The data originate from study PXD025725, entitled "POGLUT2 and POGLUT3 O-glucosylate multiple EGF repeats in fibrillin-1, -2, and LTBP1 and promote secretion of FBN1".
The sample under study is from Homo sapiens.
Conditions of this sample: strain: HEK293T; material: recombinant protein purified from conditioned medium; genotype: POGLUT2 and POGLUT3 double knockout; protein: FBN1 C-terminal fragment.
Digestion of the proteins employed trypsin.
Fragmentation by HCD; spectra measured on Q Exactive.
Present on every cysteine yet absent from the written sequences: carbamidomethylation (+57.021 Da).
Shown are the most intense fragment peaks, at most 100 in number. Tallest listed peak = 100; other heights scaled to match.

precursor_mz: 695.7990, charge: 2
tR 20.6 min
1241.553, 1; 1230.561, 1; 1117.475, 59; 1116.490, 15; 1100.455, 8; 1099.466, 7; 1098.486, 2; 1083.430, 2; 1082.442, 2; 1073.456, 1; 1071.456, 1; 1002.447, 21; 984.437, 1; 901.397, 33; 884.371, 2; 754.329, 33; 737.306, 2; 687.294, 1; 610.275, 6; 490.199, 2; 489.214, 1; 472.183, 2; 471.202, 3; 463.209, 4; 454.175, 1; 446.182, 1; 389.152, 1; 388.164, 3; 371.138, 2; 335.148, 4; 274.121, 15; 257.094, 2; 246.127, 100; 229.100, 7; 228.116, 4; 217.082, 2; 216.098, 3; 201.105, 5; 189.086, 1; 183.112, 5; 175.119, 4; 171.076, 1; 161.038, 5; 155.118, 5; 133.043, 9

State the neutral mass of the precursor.
From (m/z − 1.00728) × 2 we get 1389.583 Da.

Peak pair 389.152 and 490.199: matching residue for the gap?
With a residue mass of 101.048, threonine (T) matches the gap of 101.047.

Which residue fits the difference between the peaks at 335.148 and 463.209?
With a residue mass of 128.059, glutamine (Q) matches the gap of 128.061.

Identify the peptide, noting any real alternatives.
CIN[+0.9840]TFGSFQCR
Posterior probability: 85%
Other candidates: CINTFGSFQCR selected as M+1 [15%]

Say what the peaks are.
246.127 is a2, 1117.475 is y9, 754.329 is y6, 901.397 is y7, 1002.447 is y8, 274.121 is b2, 133.043 is a1, 1100.455 is y9-NH3, 1099.466 is y9-H2O, 610.275 is y4, 175.119 is y1, 335.148 is y2, 463.209 is y3, 472.183 is b4-H2O, 884.371 is y7-NH3, 490.199 is b4, 217.082 is int. N[+0.9840]T, 737.306 is y6-NH3, 371.138 is b3-H2O, 389.152 is b3, 1230.561 is y10, 446.182 is y3-NH3, 984.437 is y8-H2O, 687.294 is precursor-NH3^2, 189.086 is int. N[+0.9840]T-CO

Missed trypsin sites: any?
No missed sites.